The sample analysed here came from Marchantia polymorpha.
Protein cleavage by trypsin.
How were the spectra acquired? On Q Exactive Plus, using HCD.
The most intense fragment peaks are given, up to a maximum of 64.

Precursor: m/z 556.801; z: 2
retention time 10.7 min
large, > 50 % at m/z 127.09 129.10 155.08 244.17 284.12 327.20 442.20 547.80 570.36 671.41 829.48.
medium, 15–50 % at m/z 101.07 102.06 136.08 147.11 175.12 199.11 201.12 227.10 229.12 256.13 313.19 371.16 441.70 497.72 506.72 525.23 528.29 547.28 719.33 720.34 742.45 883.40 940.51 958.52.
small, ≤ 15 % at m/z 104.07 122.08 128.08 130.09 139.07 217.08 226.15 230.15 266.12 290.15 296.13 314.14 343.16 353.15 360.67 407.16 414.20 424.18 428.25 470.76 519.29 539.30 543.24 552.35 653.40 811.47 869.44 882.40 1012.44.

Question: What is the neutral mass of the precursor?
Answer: A neutral mass of 1111.587 Da follows from (m/z − 1.00728) × 2.

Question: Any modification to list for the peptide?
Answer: No, none.

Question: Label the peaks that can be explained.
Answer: 147.11 -> y1+ +K, 244.17 -> y2+ +P, 570.36 -> y5+ +PTK, 671.41 -> y6+ +T, 742.45 -> y7+ +A, 829.48 -> y8+ +S, 958.52 -> y9+ +E, 528.29 -> y10++ +P, 155.08 -> b2+ +GP, 284.12 -> b3+ +E, 371.16 -> b4+ +S, 543.24 -> b6+ +AT, 869.44 -> b9+ +PTK, 129.10 -> y1-H2O+, 130.09 -> y1-NH3+, 226.15 -> y2-H2O+, 552.35 -> y5-H2O+, 653.40 -> y6-H2O+, 327.20 -> y6-H2O++, 811.47 -> y8-H2O+, 940.51 -> y9-H2O+, 470.76 -> y9-H2O++, 519.29 -> y10-H2O++, 266.12 -> b3-H2O+, 353.15 -> b4-H2O+, 424.18 -> b5-H2O+, 525.23 -> b6-H2O+, 127.09 -> a2+, 256.13 -> a3+, 343.16 -> a4+, 547.80 -> precursor-H2O++, 199.11 -> internal TP, 217.08 -> internal ES, 227.10 -> internal PE, 230.15 -> internal TK, 296.13 -> internal PES-H2O, 314.14 -> internal PES, 428.25 -> internal TPTK, 102.06 -> immonium E

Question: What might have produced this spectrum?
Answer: GPESATPTKPK [very strong]